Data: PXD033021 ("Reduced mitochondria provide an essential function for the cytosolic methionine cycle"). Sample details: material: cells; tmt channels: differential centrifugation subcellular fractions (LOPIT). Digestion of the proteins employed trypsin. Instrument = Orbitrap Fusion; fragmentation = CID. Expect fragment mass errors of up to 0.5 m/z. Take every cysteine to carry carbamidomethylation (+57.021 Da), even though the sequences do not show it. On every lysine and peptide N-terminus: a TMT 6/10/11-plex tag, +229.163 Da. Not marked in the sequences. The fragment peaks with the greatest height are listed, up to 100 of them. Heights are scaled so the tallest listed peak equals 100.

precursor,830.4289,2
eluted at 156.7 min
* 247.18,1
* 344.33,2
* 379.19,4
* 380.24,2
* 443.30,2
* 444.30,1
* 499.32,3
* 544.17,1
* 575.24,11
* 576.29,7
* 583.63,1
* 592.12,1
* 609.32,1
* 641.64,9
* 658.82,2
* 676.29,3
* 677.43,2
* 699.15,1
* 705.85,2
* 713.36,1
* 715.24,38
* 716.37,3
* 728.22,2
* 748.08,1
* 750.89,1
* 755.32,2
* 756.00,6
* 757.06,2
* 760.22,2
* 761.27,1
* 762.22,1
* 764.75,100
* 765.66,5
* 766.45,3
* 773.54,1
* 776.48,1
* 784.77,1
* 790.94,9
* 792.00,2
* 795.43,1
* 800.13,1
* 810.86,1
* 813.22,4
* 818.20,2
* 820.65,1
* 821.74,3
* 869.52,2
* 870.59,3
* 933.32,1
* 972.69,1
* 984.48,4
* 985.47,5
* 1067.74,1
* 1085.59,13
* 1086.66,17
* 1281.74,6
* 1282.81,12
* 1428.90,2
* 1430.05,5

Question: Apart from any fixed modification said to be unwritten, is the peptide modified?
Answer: Negative.

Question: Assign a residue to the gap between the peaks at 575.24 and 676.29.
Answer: The step is 101.05; threonine (T) has residue mass 101.05 and matches it.

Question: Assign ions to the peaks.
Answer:
m/z 379.19: y3
m/z 575.24: y5
m/z 676.29: y6
m/z 869.52: b5
m/z 984.48: b6
m/z 1085.59: b7
m/z 1281.74: b9
m/z 1428.90: b10

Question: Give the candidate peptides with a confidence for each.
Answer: YSEFLDTPVFVN [0.99]

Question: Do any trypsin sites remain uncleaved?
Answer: Missed sites: 0.